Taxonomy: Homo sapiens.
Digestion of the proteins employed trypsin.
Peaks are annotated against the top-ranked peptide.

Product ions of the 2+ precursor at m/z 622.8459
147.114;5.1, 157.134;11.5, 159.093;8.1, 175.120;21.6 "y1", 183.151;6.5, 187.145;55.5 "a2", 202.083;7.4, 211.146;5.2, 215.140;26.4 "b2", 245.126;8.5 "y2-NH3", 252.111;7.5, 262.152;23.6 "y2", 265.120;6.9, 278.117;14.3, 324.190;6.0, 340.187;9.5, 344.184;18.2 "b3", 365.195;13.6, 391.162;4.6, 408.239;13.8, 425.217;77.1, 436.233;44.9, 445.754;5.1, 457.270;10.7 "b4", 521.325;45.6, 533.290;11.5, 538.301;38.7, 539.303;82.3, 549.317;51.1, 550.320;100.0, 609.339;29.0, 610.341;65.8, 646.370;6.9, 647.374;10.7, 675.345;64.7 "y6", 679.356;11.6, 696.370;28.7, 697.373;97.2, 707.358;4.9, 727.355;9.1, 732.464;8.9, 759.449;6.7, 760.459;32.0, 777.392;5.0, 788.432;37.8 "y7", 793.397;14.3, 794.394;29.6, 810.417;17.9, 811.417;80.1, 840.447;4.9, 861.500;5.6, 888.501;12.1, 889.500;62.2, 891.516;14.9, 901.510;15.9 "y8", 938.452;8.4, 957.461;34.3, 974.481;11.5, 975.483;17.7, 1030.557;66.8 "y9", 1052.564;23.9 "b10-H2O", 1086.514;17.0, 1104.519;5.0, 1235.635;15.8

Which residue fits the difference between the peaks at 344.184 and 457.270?
It works out to 113.086, which fits leucine or isoleucine (L/I) (residue mass 113.084).

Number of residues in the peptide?
Length: 11 residues.

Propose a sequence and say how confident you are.
* TIELLGQEVSR [99%]

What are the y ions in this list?
y1, y2, y6, y7, y8 and y9.

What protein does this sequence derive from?
Angiopoietin-like protein 8 (ANGPTL8, Q6UXH0), residues 73 to 83.

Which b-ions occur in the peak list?
b2, b3 and b4.

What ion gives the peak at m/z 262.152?
m/z 262.152 is due to y2, that is, the last 2 residues (SR), charge 1+.